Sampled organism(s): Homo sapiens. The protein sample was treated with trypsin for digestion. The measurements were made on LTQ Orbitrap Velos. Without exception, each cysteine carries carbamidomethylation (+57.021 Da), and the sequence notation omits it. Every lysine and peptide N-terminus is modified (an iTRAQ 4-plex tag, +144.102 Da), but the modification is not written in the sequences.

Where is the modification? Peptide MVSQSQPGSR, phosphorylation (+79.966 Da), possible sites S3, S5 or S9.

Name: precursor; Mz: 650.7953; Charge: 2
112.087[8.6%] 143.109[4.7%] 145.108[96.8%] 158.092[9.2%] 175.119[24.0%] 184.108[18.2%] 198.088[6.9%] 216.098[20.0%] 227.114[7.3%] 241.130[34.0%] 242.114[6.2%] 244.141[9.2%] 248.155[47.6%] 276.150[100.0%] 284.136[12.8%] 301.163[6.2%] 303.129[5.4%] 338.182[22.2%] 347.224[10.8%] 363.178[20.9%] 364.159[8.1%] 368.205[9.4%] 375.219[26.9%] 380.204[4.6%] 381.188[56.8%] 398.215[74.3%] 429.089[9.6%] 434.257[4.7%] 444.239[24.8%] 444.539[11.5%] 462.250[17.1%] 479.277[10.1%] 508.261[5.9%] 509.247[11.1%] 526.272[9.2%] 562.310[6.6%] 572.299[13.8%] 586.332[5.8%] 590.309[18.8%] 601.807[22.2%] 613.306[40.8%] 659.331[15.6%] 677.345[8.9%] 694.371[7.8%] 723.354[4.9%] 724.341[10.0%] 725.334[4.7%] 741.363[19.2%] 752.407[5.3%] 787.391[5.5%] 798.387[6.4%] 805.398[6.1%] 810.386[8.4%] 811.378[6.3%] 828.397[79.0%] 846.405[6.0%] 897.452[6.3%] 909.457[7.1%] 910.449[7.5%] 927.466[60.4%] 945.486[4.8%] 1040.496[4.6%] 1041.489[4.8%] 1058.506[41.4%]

The modification sits at S9, so the peptide is MVSQSQPGS(ph)R. For b5 at 677.345 and b6 at 805.398, S9 gives a match and placement on S5 gives none. The observation of b3 at 462.250, b4 at 590.309 and b5 at 677.345 is consistent with S9 and inconsistent with S3.

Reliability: 99%
Labelled peaks: 112.087: imm(R-NH3); 145.108: tag ion; 158.092: y1-NH3; 175.119: y1; 198.088: internal SQ-H2O; 216.098: internal SQ; 244.141: y2-H3PO4; 248.155: a1; 276.150: b1; 301.163: y3-H3PO4; 303.129: internal SQS; 347.224: a2; 375.219: b2; 398.215: y4-H3PO4; 434.257: a3; 444.239: b3-H2O; 462.250: b3; 526.272: y5-H3PO4; 562.310: a4; 572.299: b4-H2O; 590.309: b4; 601.807: precursor-H3PO4++; 613.306: y6-H3PO4; 659.331: b5-H2O; 677.345: b5; 741.363: y7-H3PO4; 787.391: b6-H2O; 805.398: b6; 828.397: y8-H3PO4; 927.466: y9-H3PO4